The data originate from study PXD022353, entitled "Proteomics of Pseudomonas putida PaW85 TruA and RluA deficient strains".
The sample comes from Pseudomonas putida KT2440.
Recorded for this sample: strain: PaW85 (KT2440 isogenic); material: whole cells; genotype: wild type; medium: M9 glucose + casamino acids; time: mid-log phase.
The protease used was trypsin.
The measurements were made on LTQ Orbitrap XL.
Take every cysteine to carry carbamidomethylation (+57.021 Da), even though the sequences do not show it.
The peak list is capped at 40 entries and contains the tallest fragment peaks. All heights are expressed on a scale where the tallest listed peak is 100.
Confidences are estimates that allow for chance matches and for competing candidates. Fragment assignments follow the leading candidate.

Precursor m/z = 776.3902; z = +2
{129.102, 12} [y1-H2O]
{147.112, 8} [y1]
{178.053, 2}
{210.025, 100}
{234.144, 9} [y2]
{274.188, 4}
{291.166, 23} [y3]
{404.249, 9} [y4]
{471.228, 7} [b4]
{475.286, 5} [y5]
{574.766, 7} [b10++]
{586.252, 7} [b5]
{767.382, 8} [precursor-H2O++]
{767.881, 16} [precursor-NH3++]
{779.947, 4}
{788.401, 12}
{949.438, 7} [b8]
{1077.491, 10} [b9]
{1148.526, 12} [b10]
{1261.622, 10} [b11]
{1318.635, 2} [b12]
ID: RAQDDYSLQALGSK (prob. 99%)
Modifications: none
Calculated mass: 1550.7689 Da
Bonds covered: 8 of 13
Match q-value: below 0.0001
Organism: Pseudomonas putida
Neutral mass: 1550.766 Da
Order taken from the database: R1-D4, Y6-L8